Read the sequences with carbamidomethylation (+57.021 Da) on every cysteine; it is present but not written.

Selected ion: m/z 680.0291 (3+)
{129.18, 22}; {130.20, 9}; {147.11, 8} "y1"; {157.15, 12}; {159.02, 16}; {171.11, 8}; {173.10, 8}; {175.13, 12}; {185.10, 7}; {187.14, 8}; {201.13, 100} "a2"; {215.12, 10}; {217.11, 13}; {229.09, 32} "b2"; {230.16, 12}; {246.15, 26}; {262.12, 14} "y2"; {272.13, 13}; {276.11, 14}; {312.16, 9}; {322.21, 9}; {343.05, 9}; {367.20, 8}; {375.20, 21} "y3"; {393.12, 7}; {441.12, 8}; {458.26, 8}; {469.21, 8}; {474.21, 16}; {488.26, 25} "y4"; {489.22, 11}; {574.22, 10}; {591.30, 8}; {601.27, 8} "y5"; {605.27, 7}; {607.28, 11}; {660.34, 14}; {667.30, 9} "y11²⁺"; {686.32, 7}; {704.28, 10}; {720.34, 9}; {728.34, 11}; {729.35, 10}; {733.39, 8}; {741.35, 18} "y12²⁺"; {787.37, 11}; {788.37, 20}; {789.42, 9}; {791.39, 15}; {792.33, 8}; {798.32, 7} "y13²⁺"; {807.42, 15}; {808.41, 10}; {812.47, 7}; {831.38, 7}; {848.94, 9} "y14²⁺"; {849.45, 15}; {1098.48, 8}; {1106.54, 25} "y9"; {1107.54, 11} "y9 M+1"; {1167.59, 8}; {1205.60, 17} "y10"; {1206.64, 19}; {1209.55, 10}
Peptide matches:
1) DIITDFKVDQDFILLDK (prob. 0.99)
Modified residues: none | Elemental formula: C94H148N20O30 | Intensity explained: 36% | Bonds covered: 12 of 16 | Protein match: Lipase (Tery_3878, Q10XV8) | Residues: 611-627 | Organism: Trichodesmium erythraeum | Precursor neutral mass: 2037.065 Da | Residues the ladder does not order: D1-I2, D9-F12

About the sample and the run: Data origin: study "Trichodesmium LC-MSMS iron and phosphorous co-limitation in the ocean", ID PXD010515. Source species: Trichodesmium erythraeum IMS101. Proteolysis was carried out with trypsin. Spectra from Orbitrap Fusion. Fragment tolerance: 0.5 m/z.